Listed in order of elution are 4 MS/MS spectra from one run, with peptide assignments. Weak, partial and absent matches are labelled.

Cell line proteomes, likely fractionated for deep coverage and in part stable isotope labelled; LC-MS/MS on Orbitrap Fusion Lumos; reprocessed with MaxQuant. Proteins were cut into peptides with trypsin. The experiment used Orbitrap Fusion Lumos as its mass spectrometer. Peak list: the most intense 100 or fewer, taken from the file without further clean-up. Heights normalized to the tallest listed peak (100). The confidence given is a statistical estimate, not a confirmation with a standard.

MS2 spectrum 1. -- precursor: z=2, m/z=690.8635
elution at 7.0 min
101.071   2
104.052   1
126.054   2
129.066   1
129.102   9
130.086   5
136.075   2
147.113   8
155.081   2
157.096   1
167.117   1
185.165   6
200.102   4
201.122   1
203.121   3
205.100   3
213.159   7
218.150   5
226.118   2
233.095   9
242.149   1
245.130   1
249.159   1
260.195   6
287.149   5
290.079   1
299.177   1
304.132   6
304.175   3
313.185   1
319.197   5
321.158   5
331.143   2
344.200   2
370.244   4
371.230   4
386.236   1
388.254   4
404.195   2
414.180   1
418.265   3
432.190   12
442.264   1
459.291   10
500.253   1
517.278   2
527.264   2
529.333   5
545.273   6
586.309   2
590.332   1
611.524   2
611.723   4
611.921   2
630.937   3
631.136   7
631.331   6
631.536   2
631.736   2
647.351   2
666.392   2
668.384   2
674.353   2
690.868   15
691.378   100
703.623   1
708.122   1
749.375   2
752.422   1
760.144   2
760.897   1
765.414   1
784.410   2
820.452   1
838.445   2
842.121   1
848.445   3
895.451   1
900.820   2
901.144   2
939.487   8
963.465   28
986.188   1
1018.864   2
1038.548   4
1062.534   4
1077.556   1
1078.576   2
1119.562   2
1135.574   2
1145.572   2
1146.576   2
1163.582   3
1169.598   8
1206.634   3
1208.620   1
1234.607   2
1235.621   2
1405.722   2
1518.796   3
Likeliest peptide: none found

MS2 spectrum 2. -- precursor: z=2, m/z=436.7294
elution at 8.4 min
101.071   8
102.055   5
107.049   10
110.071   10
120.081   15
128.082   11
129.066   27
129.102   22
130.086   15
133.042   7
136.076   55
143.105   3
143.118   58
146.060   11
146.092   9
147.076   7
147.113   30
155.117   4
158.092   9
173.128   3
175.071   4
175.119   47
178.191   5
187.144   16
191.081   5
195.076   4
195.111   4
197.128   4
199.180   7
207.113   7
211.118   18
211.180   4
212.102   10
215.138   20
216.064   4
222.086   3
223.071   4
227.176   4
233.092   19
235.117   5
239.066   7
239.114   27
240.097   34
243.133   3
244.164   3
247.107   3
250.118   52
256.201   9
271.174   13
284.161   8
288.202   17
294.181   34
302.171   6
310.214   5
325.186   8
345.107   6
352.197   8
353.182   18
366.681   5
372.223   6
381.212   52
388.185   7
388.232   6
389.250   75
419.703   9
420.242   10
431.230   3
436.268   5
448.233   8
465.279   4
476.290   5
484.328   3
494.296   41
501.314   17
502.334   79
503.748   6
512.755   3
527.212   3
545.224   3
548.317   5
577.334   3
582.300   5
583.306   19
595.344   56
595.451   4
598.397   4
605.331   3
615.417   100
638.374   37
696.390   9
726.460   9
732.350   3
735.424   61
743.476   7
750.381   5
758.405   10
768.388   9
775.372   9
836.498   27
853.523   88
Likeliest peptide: NYTLSFK
P(correct): 95%
Molecular formula: C41H61N9O12
Monoisotopic mass: 871.4440 Da
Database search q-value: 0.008
Peak labels:
* 120.081 = F immonium
* 129.102 = y1-H2O
* 130.086 = y1-NH3
* 136.076 = Y immonium
* 147.113 = y1
* 250.118 = a2
* 284.161 = internal TLS-H2O
* 294.181 = y2
* 302.171 = internal TLS
* 381.212 = y3
* 476.290 = y4-H2O
* 494.296 = y4
* 577.334 = y5-H2O
* 595.344 = y5
* 758.405 = y6

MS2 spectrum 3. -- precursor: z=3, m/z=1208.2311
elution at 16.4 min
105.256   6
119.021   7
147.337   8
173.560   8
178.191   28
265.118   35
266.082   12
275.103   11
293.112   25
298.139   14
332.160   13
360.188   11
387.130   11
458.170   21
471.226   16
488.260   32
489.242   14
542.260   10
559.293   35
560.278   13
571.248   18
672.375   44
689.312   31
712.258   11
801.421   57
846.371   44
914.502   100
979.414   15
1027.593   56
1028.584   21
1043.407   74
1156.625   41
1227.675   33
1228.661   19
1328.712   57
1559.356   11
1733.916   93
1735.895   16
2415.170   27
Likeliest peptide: none found

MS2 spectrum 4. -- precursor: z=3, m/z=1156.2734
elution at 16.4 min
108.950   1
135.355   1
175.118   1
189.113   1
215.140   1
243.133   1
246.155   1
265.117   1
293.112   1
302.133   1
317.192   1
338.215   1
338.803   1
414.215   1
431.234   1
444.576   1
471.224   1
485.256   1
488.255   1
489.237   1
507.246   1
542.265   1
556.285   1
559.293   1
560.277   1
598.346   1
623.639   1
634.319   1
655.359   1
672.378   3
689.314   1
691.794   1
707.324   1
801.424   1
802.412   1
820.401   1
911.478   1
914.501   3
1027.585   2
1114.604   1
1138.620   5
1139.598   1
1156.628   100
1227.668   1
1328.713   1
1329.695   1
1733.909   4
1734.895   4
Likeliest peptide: no peptide assigned